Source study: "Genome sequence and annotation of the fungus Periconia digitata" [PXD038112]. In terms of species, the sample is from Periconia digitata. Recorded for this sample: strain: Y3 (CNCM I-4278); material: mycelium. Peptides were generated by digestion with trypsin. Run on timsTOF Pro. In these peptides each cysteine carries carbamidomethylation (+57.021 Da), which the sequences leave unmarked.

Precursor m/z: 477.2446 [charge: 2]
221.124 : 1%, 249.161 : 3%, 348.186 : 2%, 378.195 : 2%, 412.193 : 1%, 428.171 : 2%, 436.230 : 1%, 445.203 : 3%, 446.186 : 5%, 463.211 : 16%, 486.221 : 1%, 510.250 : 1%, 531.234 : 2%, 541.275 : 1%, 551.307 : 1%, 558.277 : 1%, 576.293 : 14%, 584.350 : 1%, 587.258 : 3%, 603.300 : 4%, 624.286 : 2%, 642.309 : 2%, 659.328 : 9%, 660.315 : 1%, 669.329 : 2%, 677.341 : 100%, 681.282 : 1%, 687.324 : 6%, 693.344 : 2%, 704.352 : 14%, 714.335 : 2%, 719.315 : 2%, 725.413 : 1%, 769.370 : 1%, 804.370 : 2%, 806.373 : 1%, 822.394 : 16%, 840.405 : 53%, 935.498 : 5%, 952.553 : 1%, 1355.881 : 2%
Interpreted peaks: 348.186 y3 +NSK, 463.211 y4 +D, 576.293 y5 +I, 677.341 y6 +T, 840.405 y7 +Y, 378.195 b3 +IYT, 445.203 y4-18, 446.186 y4-17, 558.277 y5-18, 659.328 y6-18, 660.315 y6-17, 822.394 y7-18, 412.193 y7-17^2+, 249.161 a2
Match: IYTIDNSK (almost certain)
Modifications: none; Monoisotopic mass: 952.4866 Da; Precursor mass error: -12.5 ppm; Cleavages seen: 5 of 7; Source protein: 1,3-beta-glucanosyltransferase (PDIGIT_LOCUS2756, A0A9W4U6I7); Protein's organism: Periconia digitata; Precursor neutral mass: 952.475 Da; Order not fixed by the main ion series: N6-K8